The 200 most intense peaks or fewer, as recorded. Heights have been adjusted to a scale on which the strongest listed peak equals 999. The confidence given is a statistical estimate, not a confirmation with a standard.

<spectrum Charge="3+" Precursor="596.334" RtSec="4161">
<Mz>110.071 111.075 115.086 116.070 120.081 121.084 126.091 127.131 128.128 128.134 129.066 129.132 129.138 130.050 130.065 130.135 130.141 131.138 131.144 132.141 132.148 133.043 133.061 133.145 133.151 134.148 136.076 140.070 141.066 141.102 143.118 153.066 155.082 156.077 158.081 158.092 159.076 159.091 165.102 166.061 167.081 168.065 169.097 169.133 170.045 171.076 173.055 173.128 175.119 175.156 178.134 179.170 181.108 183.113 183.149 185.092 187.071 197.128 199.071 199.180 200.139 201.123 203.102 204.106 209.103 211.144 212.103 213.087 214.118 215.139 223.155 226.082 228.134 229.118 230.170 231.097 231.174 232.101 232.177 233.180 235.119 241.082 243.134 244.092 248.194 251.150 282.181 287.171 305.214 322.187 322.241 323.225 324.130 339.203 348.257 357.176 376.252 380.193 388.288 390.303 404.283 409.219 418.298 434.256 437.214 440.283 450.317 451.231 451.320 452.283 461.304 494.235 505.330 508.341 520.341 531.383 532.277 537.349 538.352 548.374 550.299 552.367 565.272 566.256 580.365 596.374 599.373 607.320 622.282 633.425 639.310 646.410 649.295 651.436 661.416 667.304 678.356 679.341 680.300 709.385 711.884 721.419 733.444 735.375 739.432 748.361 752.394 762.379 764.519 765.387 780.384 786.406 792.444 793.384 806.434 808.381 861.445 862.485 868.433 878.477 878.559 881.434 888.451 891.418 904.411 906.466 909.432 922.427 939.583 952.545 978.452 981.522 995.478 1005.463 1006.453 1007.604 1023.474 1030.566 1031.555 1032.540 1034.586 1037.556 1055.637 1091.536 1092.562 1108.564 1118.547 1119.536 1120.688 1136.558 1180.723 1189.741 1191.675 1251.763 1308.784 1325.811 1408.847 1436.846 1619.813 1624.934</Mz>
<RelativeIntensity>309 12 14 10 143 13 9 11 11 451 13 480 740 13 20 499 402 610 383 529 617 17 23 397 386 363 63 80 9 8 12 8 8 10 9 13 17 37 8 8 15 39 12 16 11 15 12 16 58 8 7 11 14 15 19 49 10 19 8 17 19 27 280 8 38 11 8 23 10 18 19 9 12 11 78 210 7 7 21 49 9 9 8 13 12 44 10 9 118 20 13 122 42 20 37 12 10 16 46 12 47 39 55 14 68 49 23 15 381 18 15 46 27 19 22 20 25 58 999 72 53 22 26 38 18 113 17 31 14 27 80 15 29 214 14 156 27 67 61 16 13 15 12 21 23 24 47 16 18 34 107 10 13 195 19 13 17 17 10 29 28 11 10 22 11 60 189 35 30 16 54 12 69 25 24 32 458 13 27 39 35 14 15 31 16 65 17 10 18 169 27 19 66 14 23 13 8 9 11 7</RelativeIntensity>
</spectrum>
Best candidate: TELDAHLENLLSK(tmtpro)
ID confidence: 99%
Formula: C72[13C]7H132N18[15N]2O26
Cleavages seen: 8 of 12
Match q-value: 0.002
Neutral mass: 1785.980 Da
Annotated peaks: 110.07 immonium H; 111.08 immonium H isotope; 127.13 reporter ion; 128.13 reporter ion; 128.13 reporter ion; 129.13 reporter ion; 129.14 reporter ion; 130.14 reporter ion; 130.14 reporter ion; 131.14 reporter ion; 131.14 reporter ion; 132.14 reporter ion; 132.15 reporter ion; 133.15 reporter ion; 133.15 reporter ion; 134.15 reporter ion; 159.08 internal DA-28; 173.13 internal LS-28; 181.11 internal AH-28; 183.11 internal LS-18; 187.07 internal DA; 200.14 internal NL-28; 201.12 internal LS; 203.10 a2; 204.11 a2 isotope; 209.10 internal AH; 213.09 b2-18; 215.14 internal EL-28; 223.16 internal HL-28; 226.08 internal EN-18; 228.13 internal NL; 229.12 internal LD; 231.10 b2; 232.10 b2 isotope; 243.13 internal EL; 244.09 internal EN; 251.15 internal HL; 305.21 tag ion; 322.19 internal AHL; 324.13 internal DAH; 357.18 internal LEN; 380.19 internal HLE; 437.21 internal LDAH; 451.23 internal AHLE; 451.32 y1; 494.24 internal HLEN; 520.34 y2-18; 538.35 y2; 633.43 y3-18; 639.31 a6; 649.30 b6-18; 651.44 y3; 667.30 b6; 752.39 a7; 762.38 b7-18; 764.52 y4; 780.38 b7; 878.56 y5; 881.43 a8; 891.42 b8-18; 909.43 b8; 995.48 a9; 1005.46 b9-18; 1006.45 b9-17; 1007.60 y6; 1023.47 b9; 1108.56 a10; 1118.55 b10-18; 1119.54 b10-17; 1120.69 y7; 1136.56 b10

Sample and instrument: The specimen is from Rattus norvegicus. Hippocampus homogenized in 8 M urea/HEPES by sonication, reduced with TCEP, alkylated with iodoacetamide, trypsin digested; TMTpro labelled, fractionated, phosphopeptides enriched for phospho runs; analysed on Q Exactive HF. The protease here was trypsin. Which instrument? Q Exactive HF.